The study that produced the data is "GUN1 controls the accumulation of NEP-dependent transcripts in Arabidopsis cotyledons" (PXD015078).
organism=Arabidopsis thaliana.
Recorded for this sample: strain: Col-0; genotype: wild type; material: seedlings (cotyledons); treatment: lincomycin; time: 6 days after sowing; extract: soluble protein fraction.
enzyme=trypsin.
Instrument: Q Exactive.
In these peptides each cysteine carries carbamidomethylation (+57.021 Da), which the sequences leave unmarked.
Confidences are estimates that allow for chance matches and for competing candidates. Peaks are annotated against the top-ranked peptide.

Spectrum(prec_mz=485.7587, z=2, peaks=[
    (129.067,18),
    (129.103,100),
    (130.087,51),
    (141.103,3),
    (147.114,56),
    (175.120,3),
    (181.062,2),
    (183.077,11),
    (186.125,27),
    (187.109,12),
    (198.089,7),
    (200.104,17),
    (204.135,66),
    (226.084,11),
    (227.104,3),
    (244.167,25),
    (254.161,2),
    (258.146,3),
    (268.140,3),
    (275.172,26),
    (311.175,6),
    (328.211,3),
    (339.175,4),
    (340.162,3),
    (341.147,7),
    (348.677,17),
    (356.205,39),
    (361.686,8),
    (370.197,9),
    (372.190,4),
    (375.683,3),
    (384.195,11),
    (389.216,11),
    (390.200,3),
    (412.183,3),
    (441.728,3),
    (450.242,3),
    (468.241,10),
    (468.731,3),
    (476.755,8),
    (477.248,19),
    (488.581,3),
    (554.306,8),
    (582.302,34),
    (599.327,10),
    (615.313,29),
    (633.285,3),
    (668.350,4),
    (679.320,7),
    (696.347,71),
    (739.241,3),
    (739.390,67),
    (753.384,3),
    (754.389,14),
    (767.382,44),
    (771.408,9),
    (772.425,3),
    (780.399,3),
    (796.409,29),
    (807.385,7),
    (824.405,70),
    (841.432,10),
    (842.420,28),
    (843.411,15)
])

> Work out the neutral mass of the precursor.
969.503 Da = 2 × (m/z − 1.00728).

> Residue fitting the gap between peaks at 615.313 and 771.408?
Gap 156.095: arginine (R), residue mass 156.101.

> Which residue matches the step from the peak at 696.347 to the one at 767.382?
Gap 71.035: alanine (A), residue mass 71.037.

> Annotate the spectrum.
mz,ion
147.114,y1+ +K
204.135,y2+ +G
275.172,y3+ +A
389.216,y4+ +N
615.313,y6+ +PE
771.408,y7+ +R
450.242,y8++ +Q
200.104,b2+ +AQ
356.205,b3+ +R
582.302,b5+ +PE
696.347,b6+ +N
348.677,b6++
767.382,b7+ +A
384.195,b7++
824.405,b8+ +G
129.103,y1-H2O+
130.087,y1-NH3+
186.125,y2-H2O+
187.109,y2-NH3+
258.146,y3-NH3+
372.190,y4-NH3+
754.389,y7-NH3+
441.728,y8-NH3++
183.077,b2-NH3+
339.175,b3-NH3+
679.320,b6-NH3+
340.162,b6-NH3++
375.683,b7-NH3++
807.385,b8-NH3+
328.211,a3+
554.306,a5+
668.350,a6+
739.390,a7+
796.409,a8+
476.755,precursor-H2O++
477.248,precursor-NH3++
129.067,int. AG
227.104,int. PE
254.161,int. RP
341.147,int. PEN
412.183,int. PENA

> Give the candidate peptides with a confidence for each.
AQRPENAGK (0.99)

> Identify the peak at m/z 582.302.
That's b5+ at m/z 582.302, in other words the first 5 residues (AQRPE), charge 1+.

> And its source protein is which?
Cysteine synthase 1 (OASA1, P47998), residues 281 to 289; it is shared, with other genes numbering 3.